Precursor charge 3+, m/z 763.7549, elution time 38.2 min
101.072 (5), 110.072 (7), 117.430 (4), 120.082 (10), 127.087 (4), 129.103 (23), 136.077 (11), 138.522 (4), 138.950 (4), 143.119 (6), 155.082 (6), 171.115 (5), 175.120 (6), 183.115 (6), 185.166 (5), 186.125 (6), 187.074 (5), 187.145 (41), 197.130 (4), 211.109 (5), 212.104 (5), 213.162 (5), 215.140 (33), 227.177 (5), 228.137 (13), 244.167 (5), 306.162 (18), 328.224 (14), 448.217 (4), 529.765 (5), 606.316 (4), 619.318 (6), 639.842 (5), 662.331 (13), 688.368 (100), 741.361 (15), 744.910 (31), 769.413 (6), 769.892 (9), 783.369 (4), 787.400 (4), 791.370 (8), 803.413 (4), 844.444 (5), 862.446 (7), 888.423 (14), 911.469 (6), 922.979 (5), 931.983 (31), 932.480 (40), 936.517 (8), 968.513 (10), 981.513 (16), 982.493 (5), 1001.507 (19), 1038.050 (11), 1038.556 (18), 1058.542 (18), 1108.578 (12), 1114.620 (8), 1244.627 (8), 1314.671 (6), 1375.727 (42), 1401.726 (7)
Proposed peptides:
1. TIIVPLDHGVSVGPIEGIADMR | 90%
Theoretical neutral mass: 2288.2199 Da
Precursor mass error: +10.0 ppm
Explained intensity: 42%
Cleavages seen: 10 of 21
Protein: 2-amino-3,7-dideoxy-D-threo-hept-6-ulosonate synthase (C3Y92_08785, A0A4P6HK84)
Residues: 20-41
Measured neutral mass: 2288.243 Da
Residues the ladder does not order: T1-I2, P5-V10, S11-V12, P14-I15, G17-D20
Assignments: immonium H 110.07, y(1) 175.12, a(2) 187.15, b(2)-H2O 197.13, b(2) 215.14, y(2) 306.16, b(3) 328.22, y(10)++ 529.77, int(PLDHGV) 619.32, y(6) 662.33, y(7) 791.37, y(18)-H2O++ 922.98, y(18)++ 931.98, y(18)++ iso1 932.48, y(19)++ 981.51, y(9) 1001.51, y(20)++ 1038.05, y(20)++ iso1 1038.56, y(10) 1058.54, b(11)-H2O 1114.62, y(12) 1244.63

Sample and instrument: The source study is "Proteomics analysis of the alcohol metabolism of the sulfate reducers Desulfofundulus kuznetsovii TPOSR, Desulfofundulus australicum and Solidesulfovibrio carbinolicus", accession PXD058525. The sample: material: cells; genotype: wild type; treatment: electron donor: methanol; dose: 20 mM; medium: sulfate basal medium with cobalt and vitamin B12; time: mid-exponential phase. The digest was prepared with trypsin. Acquisition details: instrument Orbitrap Exploris 480, fragmentation HCD.